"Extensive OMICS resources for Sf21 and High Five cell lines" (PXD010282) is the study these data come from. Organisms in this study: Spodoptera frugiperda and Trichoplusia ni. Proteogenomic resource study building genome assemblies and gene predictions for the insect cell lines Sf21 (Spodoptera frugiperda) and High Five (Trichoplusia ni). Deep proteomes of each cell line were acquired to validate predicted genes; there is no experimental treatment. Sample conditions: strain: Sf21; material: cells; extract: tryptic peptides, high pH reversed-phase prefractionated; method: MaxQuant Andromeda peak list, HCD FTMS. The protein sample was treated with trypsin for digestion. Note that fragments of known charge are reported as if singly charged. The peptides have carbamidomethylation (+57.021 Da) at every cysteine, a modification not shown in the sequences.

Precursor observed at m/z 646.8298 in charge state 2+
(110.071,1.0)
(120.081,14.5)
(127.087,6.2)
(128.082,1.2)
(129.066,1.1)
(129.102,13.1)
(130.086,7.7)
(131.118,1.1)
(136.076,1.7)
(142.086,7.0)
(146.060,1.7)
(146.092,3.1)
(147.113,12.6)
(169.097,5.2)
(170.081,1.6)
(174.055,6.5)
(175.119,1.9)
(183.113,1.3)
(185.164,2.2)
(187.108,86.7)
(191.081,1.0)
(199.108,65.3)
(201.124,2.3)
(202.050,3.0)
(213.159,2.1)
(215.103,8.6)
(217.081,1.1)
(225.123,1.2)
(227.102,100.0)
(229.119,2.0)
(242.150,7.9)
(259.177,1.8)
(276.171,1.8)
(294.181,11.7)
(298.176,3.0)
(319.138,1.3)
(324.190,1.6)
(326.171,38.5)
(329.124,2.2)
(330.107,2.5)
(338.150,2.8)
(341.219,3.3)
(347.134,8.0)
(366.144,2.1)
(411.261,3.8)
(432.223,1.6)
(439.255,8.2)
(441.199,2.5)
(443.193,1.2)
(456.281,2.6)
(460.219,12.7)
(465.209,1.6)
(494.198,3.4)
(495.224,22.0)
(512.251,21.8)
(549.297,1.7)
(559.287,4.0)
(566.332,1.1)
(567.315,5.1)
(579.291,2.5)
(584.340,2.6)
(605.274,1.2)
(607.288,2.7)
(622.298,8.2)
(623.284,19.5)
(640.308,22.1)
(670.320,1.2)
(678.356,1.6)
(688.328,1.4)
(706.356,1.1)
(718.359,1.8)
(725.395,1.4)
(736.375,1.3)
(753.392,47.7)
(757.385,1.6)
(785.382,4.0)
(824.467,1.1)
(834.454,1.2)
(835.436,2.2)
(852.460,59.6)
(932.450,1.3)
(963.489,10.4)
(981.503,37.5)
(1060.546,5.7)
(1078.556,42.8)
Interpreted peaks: 147.113 y1 +K; 294.181 y2 +F; 512.251 y3 +W(+31.99); 640.308 y4 +Q; 753.392 y5 +L; 852.460 y6 +V; 981.503 y7 +E; 1078.556 y8 +P; 215.103 b2 +DV; 441.199 b4 +PE; 129.102 y1-H2O; 130.086 y1-NH3; 276.171 y2-H2O; 495.224 y3-NH3; 622.298 y4-H2O; 623.284 y4-NH3; 835.436 y6-NH3; 963.489 y7-H2O; 1060.546 y8-H2O; 187.108 a2; 185.164 int VL-CO; 199.108 int PE-CO; 201.124 int EV-CO; 213.159 int VL; 227.102 int PE; 229.119 int EV; 242.150 int LQ; 319.138 int QW(+31.99)-CO; 326.171 int VPE; 338.150 int W(+31.99)F-CO; 341.219 int VLQ; 347.134 int QW(+31.99); 366.144 int W(+31.99)F; 439.255 int PEVL; 460.219 int LQW(+31.99); 559.287 int VLQW(+31.99); 567.315 int PEVLQ; 607.288 int LQW(+31.99)F; 785.382 int PEVLQW(+31.99); 120.081 immonium F
Peptide candidates:
- DVPEVLQW(+31.99)FK (0.90)
Mods: dioxidation on W8 | Elemental formula: C61H89N13O18 | Precursor mass error: +0.2 ppm | From protein: Ribosome assembly factor mrt4 (LOC118277504, A0A2H1W034) | Location: 108-117 | Observed mass: 1291.645 Da | Residues the ladder does not order: D1-V2